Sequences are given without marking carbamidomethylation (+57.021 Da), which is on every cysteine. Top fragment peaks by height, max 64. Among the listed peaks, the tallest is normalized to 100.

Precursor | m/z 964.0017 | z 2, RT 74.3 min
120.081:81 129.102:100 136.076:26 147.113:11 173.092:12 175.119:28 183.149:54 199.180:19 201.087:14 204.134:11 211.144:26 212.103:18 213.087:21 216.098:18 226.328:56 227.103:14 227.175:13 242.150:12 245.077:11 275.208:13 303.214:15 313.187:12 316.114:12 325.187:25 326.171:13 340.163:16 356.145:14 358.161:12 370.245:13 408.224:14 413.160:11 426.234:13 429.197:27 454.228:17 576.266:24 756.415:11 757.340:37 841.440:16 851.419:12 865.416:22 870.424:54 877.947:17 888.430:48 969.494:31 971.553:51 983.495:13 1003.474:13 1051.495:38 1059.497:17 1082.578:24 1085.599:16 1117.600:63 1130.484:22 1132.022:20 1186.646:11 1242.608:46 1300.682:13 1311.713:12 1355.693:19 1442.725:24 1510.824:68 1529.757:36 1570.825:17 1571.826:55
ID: VGAGLSSLCLVLSTRPHC (prob. 99%)
Mods: only the fixed ones; Elemental formula: C81H139N25O25S2; Share of listed intensity explained: 24%; Cleavages seen: 9 of 17; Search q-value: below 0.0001; Neutral mass: 1925.989 Da; Residues the ladder does not order: V1-L5, S13-R15, P16-C18
What each peak is:
129.102 → a2
242.150 → internal AGL
413.160 → y3
757.340 → y6
870.424 → y7
969.494 → y8
1082.578 → y9
1242.608 → y10
1355.693 → y11
1442.725 → y12
1529.757 → y13

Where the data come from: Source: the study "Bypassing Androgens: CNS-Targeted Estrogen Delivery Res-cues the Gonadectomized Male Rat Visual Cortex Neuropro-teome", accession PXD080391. The sample comes from Rattus norvegicus. Visual cortex homogenized in 8 M urea, reduced, alkylated, trypsin digested, C18 cleanup; nanoLC on PepMap Neo C18 with Orbitrap Exploris 480, positive mode, DDA (90 min gradient) and DIA (60 min, variable 8 m/z windows). Sample conditions: strain: Brown Norway; material: visual cortex; treatment: orchiectomy. Proteolytic enzyme: trypsin. The instrument in this experiment was Orbitrap Exploris 480.